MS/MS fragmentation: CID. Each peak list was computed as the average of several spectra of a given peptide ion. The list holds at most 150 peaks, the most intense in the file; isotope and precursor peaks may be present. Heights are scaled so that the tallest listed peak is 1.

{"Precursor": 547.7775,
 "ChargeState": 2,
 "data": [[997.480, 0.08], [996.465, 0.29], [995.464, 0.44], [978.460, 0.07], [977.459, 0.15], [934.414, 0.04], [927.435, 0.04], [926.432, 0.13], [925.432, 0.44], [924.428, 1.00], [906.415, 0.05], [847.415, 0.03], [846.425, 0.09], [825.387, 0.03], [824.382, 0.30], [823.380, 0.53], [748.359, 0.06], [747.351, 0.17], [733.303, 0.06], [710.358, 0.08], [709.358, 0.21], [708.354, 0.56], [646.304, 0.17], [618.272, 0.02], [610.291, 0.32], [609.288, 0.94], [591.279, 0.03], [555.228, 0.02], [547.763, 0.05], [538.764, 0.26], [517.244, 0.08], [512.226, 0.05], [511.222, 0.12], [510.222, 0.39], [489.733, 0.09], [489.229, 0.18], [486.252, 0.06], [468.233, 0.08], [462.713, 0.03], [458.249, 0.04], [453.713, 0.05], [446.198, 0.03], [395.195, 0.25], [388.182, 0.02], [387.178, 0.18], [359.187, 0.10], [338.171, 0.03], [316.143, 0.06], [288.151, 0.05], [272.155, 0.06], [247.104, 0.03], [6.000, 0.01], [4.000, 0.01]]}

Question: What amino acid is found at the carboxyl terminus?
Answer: R, that is, arginine.

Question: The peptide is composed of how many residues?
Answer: 10 residues in total.

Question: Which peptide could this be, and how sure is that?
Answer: VATDVVDGYR [confident]

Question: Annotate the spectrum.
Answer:
272.155 b(3)
316.143 internal TDV
338.171 y(2)
359.187 a(4)
387.178 b(4)
388.182 b(4) M+1
395.195 y(3)
453.713 y(8)-H2O^2+
458.249 a(5)
462.713 y(8)^2+
468.233 b(5)-H2O
486.252 b(5)
489.229 y(9)-H2O^2+
489.733 y(9)-H2O^2+ M+1
510.222 y(4)
511.222 y(4) M+1
512.226 y(4) M+2
538.764 precursor-H2O^2+
547.763 precursor^2+
591.279 y(5)-H2O
609.288 y(5)
610.291 y(5) M+1
708.354 y(6)
709.358 y(6) M+1
710.358 y(6) M+2
823.380 y(7)
824.382 y(7) M+1
825.387 y(7) M+2
906.415 y(8)-H2O
924.428 y(8)
925.432 y(8) M+1
926.432 y(8) M+2
927.435 y(8) M+3
977.459 y(9)-H2O
978.460 y(9)-H2O M+1
995.464 y(9)
996.465 y(9) M+1
997.480 y(9) M+2

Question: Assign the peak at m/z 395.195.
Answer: The ion y(3) gives the peak at m/z 395.195; it corresponds to the last 3 residues (GYR), charge 1+.

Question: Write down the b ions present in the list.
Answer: b3, b4 and b5.

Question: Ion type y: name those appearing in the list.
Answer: y2, y3, y4, y5, y6, y7, y8 and y9.